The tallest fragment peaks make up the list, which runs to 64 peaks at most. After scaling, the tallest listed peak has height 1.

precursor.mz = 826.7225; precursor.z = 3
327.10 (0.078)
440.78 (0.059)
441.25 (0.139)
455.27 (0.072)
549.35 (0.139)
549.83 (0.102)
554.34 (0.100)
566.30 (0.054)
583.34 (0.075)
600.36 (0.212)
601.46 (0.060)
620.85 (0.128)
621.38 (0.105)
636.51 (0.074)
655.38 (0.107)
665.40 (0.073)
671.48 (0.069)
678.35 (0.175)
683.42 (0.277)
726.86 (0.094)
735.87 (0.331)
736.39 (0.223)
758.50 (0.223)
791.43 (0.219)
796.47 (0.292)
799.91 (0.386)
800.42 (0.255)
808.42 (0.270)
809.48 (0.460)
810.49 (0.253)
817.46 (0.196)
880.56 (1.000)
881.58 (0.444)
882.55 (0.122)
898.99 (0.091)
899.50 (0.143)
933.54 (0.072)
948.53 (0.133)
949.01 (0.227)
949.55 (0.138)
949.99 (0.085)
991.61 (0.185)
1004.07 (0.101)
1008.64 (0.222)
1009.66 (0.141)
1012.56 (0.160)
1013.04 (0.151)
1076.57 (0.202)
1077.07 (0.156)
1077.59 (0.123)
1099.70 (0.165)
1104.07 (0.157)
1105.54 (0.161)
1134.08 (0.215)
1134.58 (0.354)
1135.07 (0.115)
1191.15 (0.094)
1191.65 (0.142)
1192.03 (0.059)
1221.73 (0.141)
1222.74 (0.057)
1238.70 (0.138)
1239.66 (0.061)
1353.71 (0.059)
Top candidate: PNDGAQVERSADDDQPFSALAFK, probability 99%
Chemical formula: C106H160N30O39
Theoretical neutral mass: 2477.1459 Da
Matched intensity: 46%
Bond coverage: 13 of 22
Protein match: Elongation factor G (fusA, A0A1E7YXP9)
Species: Acidithiobacillus caldus
Fragment ions:
mz,ion
549.35,y5
636.51,y6
880.56,y8
440.78,y8^2
1008.64,y9
1238.70,y11
1353.71,y12
898.99,y16^2
948.53,y17^2
1012.56,y18^2
1076.57,y20^2
1134.08,y21^2
1191.15,y22^2
327.10,b3
455.27,b5
583.34,b6
620.85,b12^2
678.35,b13^2
735.87,b14^2
799.91,b15^2
1105.54,y10-18
566.30,b6-17
665.40,b7-17
949.55,b9-18
554.34,b11-18^2
726.86,b14-18^2
881.58,y8 iso1
1009.66,y9 iso1
1239.66,y11 iso1

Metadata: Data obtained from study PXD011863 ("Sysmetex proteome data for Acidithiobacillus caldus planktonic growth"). Derived from Acidithiobacillus caldus. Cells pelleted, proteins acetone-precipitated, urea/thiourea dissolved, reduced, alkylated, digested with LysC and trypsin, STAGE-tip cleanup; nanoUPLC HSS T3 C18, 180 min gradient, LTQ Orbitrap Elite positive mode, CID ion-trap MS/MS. The protein sample was treated with trypsin for digestion. The measurements were made on LTQ Orbitrap Elite. MS2 resolution: low (0.5 m/z tolerance).